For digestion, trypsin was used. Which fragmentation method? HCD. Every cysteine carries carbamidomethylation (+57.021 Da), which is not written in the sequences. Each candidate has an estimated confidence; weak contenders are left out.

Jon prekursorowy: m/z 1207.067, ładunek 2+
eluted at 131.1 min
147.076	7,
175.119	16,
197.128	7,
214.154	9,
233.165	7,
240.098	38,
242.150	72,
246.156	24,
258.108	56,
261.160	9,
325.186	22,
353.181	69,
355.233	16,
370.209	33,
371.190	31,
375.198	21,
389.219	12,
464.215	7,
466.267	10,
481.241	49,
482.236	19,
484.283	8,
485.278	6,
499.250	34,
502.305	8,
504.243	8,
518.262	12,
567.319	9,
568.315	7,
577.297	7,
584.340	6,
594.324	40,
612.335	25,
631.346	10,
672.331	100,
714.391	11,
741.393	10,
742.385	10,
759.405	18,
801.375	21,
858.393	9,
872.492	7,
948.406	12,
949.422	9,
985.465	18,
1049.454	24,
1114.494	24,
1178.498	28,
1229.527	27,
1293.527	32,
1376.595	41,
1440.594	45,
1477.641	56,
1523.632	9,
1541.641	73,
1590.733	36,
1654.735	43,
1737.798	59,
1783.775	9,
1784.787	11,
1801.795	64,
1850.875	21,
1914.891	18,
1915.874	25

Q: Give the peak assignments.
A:
y1: 175.12
y2: 246.16
y3: 375.20
y4: 504.24
y6: 672.33
y7: 801.38
y8: 948.41
y9: 1049.45
y10: 1178.50
y11: 1293.53
y12: 1440.59
y13: 1541.64
y14: 1654.74
y15: 1801.80
y16: 1914.89
b2: 258.11
b3: 371.19
b4: 499.25
b5: 612.34
b6: 759.41
b7: 872.49
y9-CH4SO: 985.47
y10-CH4SO: 1114.49
y11-CH4SO: 1229.53
y12-CH4SO: 1376.60
y13-CH4SO: 1477.64
y13-H2O: 1523.63
y14-CH4SO: 1590.73
y15-CH4SO: 1737.80
y15-H2O: 1783.78
y16-CH4SO: 1850.88
y16-NH3++: 949.42
b2-H2O: 240.10
b3-H2O: 353.18
b4-H2O: 481.24
b5-H2O: 594.32
b6-H2O: 741.39
a5: 584.34
int(QL-CO): 214.15
int(IF-CO): 233.17
int(QL): 242.15
int(IF): 261.16
int(LQI): 355.23
int(QLQ): 370.21
int(QIF): 389.22
int(LQIF): 502.31
y15-H2O M+1: 1784.79

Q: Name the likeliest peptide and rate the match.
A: EQLQIFLTFDETM[+15.9949]EPAEEAR, confident, 99%

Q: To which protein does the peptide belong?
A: DNA-directed RNA polymerase subunit alpha (rpoA, Q6MJ36, Bdellovibrio bacteriovorus), residues 227 to 246.

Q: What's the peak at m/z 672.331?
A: m/z 672.331 is identified as y6, representing the last 6 residues (PAEEAR), charge 1+.